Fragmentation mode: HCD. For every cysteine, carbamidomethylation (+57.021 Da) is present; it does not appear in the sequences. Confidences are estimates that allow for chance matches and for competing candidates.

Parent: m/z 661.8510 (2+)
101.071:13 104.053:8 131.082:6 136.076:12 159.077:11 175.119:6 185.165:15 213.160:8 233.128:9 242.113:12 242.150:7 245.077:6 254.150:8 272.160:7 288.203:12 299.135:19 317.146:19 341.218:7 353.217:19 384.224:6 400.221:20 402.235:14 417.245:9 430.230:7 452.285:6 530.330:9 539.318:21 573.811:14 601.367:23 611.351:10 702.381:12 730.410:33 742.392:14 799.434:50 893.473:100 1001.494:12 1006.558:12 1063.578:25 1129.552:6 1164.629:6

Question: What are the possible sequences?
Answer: ASTGIYEALELR - 99%

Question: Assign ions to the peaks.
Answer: 131.082 = a2+; 136.076 = immonium Y; 159.077 = b2+; 175.119 = y1+; 242.113 = b3-H2O+; 254.150 = internal-TGI-H2O; 272.160 = internal-TGI; 288.203 = y2+; 299.135 = b4-H2O+; 317.146 = b4+; 400.221 = y3-NH3+; 402.235 = a5+; 417.245 = y3+; 430.230 = b5+; 530.330 = y4+; 573.811 = y10-H2O++; 601.367 = y5+; 730.410 = y6+; 893.473 = y7+; 1006.558 = y8+; 1063.578 = y9+; 1164.629 = y10+

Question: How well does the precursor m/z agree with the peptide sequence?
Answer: The m/z should be 661.8512 in theory, so the error is -0.3 ppm.

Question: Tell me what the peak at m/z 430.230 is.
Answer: m/z 430.230 is assigned as b5+, that is, the first 5 residues (ASTGI), charge 1+.